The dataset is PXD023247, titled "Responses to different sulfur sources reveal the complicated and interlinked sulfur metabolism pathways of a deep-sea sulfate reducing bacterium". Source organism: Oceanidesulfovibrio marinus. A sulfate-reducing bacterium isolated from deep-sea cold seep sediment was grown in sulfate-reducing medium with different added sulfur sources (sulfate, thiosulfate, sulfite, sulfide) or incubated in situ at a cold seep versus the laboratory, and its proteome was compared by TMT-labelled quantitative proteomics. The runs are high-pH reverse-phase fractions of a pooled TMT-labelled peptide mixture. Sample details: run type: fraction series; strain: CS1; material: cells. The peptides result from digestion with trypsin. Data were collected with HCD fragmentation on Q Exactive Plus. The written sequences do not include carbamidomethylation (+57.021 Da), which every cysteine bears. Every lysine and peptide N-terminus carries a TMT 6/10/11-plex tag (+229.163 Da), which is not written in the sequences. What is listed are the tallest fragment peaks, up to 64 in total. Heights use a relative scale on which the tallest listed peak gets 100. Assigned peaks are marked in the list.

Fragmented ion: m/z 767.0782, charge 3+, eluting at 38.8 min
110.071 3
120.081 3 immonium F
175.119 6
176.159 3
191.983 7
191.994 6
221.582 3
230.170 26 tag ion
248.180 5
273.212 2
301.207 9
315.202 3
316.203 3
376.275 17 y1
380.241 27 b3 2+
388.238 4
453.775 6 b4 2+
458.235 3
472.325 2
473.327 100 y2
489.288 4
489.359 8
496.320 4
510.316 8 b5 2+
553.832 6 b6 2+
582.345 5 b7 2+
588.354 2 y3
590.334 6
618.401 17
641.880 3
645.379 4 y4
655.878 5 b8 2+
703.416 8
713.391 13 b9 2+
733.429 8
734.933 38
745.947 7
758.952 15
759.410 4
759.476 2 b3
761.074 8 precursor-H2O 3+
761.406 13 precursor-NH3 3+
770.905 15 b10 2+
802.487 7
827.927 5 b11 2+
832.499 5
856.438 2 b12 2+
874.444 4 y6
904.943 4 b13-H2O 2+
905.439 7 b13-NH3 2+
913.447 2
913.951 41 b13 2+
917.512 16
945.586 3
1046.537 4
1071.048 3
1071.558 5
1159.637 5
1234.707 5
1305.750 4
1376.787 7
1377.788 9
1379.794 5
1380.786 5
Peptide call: GKDFLSGFDDNGDPK
Reliability: 0.99
Mods: only the fixed ones; Precursor error: +1.2 ppm; Matched intensity: 55%; Bond coverage: 12 of 14; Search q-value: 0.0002; Source protein: DUF2207 domain-containing protein (DQK91_17735, A0A6P1ZFX4); Location: 198-212; Species: Oceanidesulfovibrio marinus; Residues the ladder does not order: G1-D3
Further peaks fit a co-eluting peptide: ASTTLVDELK, 2+, precursor 767.96. Ions: b2 388.24, b3 489.29, y2 489.36, b4 590.33, y3 618.40, b5 703.42, y4 733.43, b6 802.49, y5 832.50, b7 917.51, y6 945.59, b9 1159.64, y9 1234.71